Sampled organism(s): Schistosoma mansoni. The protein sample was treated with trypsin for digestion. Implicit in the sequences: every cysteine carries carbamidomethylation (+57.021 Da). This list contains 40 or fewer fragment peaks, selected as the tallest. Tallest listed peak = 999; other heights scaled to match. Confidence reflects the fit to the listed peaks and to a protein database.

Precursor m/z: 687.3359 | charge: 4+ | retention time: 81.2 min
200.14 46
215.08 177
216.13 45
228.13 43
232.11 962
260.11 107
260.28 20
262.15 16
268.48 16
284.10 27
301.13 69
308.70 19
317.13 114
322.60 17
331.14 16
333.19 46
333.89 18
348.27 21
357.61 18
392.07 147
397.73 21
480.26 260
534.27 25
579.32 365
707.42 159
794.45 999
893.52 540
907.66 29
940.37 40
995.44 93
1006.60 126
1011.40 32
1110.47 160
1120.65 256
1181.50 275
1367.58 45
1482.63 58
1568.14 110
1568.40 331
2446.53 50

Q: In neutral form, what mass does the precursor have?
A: (m/z − 1.00728) × 4 = 2745.314 Da.

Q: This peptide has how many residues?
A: It contains 23 residues.

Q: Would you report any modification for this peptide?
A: No, there is none to report.

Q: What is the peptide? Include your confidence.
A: CVGLCMDRYVDAWNLVSKVFASR - almost certain, 99%

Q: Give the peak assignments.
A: 794.45 (y7), 232.11 (a2), 893.52 (y8), 579.32 (y5), 480.26 (y4), 1120.65 (y10), 707.42 (y6), 1006.60 (y9), 317.13 (b3), 260.11 (b2), 301.13 (int. WN), 333.19 (y3), 200.14 (int. NL-CO), 216.13 (int. SK), 228.13 (int. NL), 397.73 (y7++), 262.15 (y2), 331.14 (int. GLC)

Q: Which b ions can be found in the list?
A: b2 and b3.